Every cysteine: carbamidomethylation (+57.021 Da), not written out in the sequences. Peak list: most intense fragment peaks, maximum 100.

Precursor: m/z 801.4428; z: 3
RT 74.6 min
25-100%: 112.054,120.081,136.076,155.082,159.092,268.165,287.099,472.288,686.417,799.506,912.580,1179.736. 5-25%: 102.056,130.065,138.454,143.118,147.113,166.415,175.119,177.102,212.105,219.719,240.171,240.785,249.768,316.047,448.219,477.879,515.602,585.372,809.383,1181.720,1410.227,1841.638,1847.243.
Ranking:
  LPDASNPNWVEPGIILTIPSIR: fairly high
Elemental formula: C110H176N28O32 | Error: +2.5 ppm | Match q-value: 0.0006 | Precursor neutral mass: 2401.307 Da
Ion assignments: 102.056 (imm(E)), 155.082 (int. PG), 159.092 (imm(W)), 175.119 (y_1), 212.105 (int. NP), 268.165 (int. PGI), 472.288 (y_4), 585.372 (y_5), 686.417 (y_6), 799.506 (y_7), 809.383 (b_8), 912.580 (y_8), 1179.736 (y_11)

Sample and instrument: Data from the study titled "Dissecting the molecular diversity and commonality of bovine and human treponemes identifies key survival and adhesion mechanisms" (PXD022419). Digestion of the proteins employed trypsin. The spectra were recorded on Q Exactive.